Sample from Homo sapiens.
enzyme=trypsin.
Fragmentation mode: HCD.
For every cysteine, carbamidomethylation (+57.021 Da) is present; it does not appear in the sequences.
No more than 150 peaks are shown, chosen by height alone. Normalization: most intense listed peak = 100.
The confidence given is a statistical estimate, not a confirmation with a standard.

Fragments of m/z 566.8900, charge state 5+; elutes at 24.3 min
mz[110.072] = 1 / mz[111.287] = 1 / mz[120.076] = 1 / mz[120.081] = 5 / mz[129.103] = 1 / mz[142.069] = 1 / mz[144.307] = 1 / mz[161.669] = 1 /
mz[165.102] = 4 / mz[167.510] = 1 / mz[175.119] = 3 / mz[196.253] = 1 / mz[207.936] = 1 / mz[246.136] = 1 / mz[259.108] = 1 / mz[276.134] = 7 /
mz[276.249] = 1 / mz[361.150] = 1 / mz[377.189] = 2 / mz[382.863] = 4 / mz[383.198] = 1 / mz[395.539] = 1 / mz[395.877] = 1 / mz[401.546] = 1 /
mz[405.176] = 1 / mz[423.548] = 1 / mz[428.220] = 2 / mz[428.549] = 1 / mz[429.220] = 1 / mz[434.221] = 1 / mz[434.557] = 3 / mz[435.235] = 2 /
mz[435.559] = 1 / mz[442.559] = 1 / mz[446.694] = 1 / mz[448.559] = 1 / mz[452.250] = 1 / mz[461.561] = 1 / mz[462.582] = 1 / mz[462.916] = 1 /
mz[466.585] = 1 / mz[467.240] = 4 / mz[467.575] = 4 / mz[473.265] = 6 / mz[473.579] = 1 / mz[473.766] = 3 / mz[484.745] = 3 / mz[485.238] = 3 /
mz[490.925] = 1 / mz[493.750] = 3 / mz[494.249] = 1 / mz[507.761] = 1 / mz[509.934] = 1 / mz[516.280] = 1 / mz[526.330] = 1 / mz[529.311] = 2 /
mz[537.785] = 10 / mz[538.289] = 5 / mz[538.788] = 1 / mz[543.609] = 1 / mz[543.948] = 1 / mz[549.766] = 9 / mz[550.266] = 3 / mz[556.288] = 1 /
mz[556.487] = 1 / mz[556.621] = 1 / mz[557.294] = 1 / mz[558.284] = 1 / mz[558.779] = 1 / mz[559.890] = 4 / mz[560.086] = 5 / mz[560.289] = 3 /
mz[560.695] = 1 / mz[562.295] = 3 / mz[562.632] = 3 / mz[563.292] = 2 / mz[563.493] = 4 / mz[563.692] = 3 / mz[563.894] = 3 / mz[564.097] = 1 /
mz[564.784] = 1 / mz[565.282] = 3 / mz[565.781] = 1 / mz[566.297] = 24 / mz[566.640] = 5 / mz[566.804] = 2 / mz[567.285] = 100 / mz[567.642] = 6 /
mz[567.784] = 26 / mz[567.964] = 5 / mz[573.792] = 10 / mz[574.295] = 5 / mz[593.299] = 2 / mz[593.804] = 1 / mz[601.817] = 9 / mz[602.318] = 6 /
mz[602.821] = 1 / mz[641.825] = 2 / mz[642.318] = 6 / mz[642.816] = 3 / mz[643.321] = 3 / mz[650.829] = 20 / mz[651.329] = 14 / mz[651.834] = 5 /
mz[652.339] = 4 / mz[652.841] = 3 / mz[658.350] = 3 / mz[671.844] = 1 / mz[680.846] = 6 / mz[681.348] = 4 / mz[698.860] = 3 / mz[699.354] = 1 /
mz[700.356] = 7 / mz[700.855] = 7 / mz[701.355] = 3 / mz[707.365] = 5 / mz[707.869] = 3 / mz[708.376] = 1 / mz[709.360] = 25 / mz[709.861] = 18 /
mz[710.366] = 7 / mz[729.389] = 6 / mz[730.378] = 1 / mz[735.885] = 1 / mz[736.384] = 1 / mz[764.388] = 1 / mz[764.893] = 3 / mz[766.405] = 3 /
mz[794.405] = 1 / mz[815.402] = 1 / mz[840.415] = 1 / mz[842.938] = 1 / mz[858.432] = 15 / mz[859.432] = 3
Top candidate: QGRPKAQHQDPGLGGTQEGARGEATKR (confidence 0.90)
Modifications: none
Mass error: -7.3 ppm
Bond coverage: 12 of 26
Protein's organism: Homo sapiens
Observed mass: 2829.414 Da
Ion assignments: 110.07 imm. H, 175.12 y1, 382.86 b10^3+, 383.20 b10^3+ iso1, 401.55 y11^3+, 434.22 b12^3+, 435.24 y12^3+, 452.25 b8^2+, 473.27 y9^2+, 473.77 y9^2+ iso1, 490.93 b14^3+, 507.76 b9-NH3^2+, 509.93 b15^3+, 516.28 b9^2+, 537.79 y10^2+, 538.29 y10^2+ iso1, 538.79 y10^2+ iso2, 543.61 b16^3+, 543.95 b16^3+ iso1, 562.30 y17^3+, 562.63 y17^3+ iso1, 563.49 prec-NH3^5+, 563.69 prec-NH3^5+ iso1, 563.89 prec-NH3^5+ iso2, 564.10 prec-NH3^5+ iso3, 564.78 b10-H2O^2+, 565.28 b10-NH3^2+, 565.78 b10-NH3^2+ iso1, 573.79 b10^2+, 574.30 b10^2+ iso1, 593.30 y11-NH3^2+, 593.80 y11-NH3^2+ iso1, 601.82 y11^2+, 602.32 y11^2+ iso1, 602.82 y11^2+ iso2, 641.83 b12-H2O^2+, 642.32 b12-NH3^2+, 642.82 b12-NH3^2+ iso1, 643.32 b12-NH3^2+ iso2, 650.83 b12^2+, 651.33 b12^2+ iso1, 651.83 b12^2+ iso2, 652.34 b12^2+ iso3, 671.84 y13-H2O^2+, 680.85 y13^2+, 681.35 y13^2+ iso1, 698.86 b13-NH3^2+, 700.36 y14-H2O^2+, 700.86 y14-H2O^2+ iso1, 701.36 y14-H2O^2+ iso2, 707.37 b13^2+, 707.87 b13^2+ iso1, 708.38 b13^2+ iso2, 709.36 y14^2+, 709.86 y14^2+ iso1, 710.37 y14^2+ iso2, 735.89 b14^2+, 736.38 b14^2+ iso1, 764.39 b15^2+, 794.41 y16^2+, 842.94 y17^2+